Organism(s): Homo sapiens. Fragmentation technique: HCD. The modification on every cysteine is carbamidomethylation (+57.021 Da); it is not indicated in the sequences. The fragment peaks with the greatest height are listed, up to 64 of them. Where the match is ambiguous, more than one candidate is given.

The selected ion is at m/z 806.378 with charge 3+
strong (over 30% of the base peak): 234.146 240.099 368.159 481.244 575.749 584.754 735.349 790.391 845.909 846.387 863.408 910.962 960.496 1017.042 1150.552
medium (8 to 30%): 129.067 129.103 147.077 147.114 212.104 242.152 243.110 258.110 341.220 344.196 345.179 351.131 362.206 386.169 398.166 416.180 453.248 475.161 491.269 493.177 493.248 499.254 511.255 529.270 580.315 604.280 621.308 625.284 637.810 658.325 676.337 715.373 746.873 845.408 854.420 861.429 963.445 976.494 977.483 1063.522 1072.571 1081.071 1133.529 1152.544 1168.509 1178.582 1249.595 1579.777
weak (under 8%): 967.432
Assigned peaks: 147.114 y1; 234.146 y2; 362.206 y3; 493.248 y4; 621.308 y5; 735.349 y6; 863.408 y7; 976.494 y8; 1063.522 y9; 1150.552 y10; 416.180 b5; 529.270 b6; 676.337 b7; 967.432 b10; 1168.509 b12; 344.196 y3-H2O; 345.179 y3-NH3; 604.280 y5-NH3; 845.408 y7-H2O; 846.387 y7-NH3; 1133.529 y10-NH3; 398.166 b5-H2O; 511.255 b6-H2O; 658.325 b7-H2O; 129.103 a2
Proposed peptide: VGSGDLFSGM[Oxidation]NSVSSIQNQMQSK
Confidence: very strong
Formula: C98H161N29O38S2
Calculated monoisotopic mass: 2416.0999 Da
Matched intensity: 39%
Cleavages seen: 15 of 22
From protein: CDC42 small effector protein 2 (CDC42SE2, Q9NRR3)
Protein positions: 41-63
Protein's organism: Homo sapiens
Observed mass: 2416.112 Da
Residues the ladder does not order: V1-D5, S8-M10, N11-S12